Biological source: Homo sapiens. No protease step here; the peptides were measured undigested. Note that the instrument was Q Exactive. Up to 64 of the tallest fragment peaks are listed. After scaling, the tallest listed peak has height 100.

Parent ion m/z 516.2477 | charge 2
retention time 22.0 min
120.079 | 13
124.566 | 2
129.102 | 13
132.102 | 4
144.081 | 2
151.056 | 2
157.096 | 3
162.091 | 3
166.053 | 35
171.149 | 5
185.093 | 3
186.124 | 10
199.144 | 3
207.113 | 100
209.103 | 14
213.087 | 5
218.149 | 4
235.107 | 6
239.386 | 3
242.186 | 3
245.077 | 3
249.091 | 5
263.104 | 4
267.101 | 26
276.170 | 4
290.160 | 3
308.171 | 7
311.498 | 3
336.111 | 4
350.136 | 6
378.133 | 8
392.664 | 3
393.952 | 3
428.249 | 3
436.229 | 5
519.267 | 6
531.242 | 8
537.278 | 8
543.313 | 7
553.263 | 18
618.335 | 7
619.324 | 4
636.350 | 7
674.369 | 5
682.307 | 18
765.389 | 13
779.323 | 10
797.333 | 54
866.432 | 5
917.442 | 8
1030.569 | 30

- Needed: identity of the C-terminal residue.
  That is methionine (M).

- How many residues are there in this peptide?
  A total of 9 residues.

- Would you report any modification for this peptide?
  Yes; oxidation on M9.

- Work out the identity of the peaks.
  166.05: y1 +M[Oxidation]; 267.10: y2 +T; 209.10: b2 +HA; 308.17: b3 +V; 436.23: b4 +Q; 537.28: b5 +T; 636.35: b6 +V; 765.39: b7 +E; 866.43: b8 +T; 249.09: y2-H2O; 378.13: y3-H2O; 290.16: b3-H2O; 519.27: b5-H2O; 618.34: b6-H2O; 619.32: b6-NH3; 428.25: internal VQTV

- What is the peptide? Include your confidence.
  {"HAVQTVETM[Oxidation]": "99%"}
Further peaks fit a co-eluting peptide: SFDEGKTTM[Oxidation]/2 at m/z 516.22, with 235.11: b2; 350.14: b3; 553.26: y5; 682.31: y6; 797.33: y7